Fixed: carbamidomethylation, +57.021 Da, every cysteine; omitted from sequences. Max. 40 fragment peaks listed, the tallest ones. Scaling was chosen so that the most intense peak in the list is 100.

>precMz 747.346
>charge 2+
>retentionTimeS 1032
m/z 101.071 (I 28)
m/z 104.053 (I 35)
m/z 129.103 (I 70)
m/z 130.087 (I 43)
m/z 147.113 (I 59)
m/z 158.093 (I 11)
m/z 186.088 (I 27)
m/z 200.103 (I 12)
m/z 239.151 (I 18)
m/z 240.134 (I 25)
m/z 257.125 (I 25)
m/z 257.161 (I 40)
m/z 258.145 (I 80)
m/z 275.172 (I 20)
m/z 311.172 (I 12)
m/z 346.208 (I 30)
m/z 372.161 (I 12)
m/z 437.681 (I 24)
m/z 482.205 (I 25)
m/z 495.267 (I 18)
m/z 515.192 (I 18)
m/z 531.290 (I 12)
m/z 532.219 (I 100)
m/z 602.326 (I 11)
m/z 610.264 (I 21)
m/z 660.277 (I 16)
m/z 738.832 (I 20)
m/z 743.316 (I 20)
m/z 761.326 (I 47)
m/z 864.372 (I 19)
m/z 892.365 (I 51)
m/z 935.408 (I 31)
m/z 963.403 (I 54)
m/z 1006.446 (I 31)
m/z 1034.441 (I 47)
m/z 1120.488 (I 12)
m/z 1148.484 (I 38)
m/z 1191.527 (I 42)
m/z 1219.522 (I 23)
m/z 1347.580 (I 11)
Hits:
- REMDQTMAANAQK | very strong, 99%
Modifications: none
Elemental formula: C58H100N20O22S2
Theoretical neutral mass: 1492.6762 Da
Protein match: UMP-CMP kinase (Cmpk1, Q9DBP5)
Neutral mass: 1492.677 Da
Peak annotations:
101.071	imm(Q)
104.053	imm(M)
129.103	y1-18
130.087	y1-17
147.113	y1
158.093	int(AN-28)
186.088	int(AN)
200.103	int(AQ)
257.125	int(AAN)
257.161	y2-18
258.145	y2-17
275.172	y2
346.208	y3
372.161	b6-18^2
437.681	b7-18^2
482.205	b8^2
515.192	b4-17
531.290	y5
532.219	b4
602.326	y6
610.264	b11^2
660.277	b5
738.832	precursor-17^2
743.316	b6-18
761.326	b6
864.372	a7
892.365	b7
935.408	a8
963.403	b8
1006.446	a9
1034.441	b9
1120.488	a10
1148.484	b10
1191.527	a11
1219.522	b11
1347.580	b12

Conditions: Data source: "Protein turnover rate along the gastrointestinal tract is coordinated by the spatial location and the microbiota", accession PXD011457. Sample: Mus musculus. Conditions of this sample: fraction: SAX fraction pH 11. Digestion protease: trypsin. Fragmentation technique: HCD.